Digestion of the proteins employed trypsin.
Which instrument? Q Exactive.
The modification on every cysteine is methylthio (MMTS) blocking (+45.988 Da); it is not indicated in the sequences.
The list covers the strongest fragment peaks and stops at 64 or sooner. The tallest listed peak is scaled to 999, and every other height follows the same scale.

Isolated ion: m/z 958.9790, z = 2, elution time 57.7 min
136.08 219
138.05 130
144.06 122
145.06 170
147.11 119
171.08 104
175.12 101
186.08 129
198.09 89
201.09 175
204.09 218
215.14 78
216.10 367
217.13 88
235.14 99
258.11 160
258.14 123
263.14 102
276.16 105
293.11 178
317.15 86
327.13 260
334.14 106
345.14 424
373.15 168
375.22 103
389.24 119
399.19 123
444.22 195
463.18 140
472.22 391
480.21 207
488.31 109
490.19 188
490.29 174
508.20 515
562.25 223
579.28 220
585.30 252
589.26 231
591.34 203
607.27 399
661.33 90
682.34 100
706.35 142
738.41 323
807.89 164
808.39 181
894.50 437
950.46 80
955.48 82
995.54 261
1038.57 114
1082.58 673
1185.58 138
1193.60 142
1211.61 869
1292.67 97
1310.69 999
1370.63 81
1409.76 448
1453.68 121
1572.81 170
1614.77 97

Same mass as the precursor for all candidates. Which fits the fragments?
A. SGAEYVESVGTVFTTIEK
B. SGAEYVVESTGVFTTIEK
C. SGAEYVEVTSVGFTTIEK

B fits best. Number of matched b and y ions: 15 for A, 19 for B and 16 for C.

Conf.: 99%
Interpreted peaks:
136.08 immonium Y
145.06 b2
147.11 y1
198.09 b3-18
201.09 internal-AE
215.14 internal-TI
216.10 b3
235.14 internal-YV-28
258.11 internal-GAE
258.14 y2-18
263.14 internal-YV
276.16 y2
293.11 internal-EY
317.15 a4
327.13 b4-18
345.14 b4
389.24 y3
480.21 a5
490.19 b5-18
490.29 y4
508.20 b5
579.28 a6
589.26 b6-18
591.34 y5
607.27 b6
706.35 b7
738.41 y6
894.50 y8
950.46 p-17^2
995.54 y9
1082.58 y10
1193.60 y11-18
1211.61 y11
1292.67 y12-18
1310.69 y12
1409.76 y13
1572.81 y14